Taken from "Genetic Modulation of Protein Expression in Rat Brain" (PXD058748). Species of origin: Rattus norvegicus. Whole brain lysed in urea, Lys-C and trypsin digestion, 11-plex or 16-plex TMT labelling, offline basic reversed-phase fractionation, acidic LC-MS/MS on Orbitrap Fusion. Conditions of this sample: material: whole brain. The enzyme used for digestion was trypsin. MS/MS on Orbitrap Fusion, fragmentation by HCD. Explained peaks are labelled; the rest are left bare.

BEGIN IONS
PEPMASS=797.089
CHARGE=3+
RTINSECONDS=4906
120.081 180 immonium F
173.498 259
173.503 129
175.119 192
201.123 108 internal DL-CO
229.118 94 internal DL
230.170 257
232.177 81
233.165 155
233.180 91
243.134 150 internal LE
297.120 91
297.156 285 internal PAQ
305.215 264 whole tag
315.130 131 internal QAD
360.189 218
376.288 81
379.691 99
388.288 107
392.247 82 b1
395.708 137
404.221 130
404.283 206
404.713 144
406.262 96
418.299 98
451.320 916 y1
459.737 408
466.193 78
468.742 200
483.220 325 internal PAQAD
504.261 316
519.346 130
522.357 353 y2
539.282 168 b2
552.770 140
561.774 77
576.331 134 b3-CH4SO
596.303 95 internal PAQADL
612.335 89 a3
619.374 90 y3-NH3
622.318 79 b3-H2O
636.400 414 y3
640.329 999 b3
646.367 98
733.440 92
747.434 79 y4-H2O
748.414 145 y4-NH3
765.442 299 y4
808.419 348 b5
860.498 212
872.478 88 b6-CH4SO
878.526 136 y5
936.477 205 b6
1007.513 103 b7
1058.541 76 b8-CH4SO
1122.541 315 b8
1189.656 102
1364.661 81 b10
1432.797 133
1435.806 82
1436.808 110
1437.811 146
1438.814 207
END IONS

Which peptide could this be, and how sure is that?
(+304.21)-SM(+15.99)TPAQADLEFLENAK(+304.21)
Match confidence: 99%

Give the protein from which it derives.
Protein 4.1 (Epb41, A6ISR5), residues 395 to 410.

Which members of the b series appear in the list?
b1, b2, b3, b5, b6, b7, b8 and b10.

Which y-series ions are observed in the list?
y1, y2, y3, y4 and y5.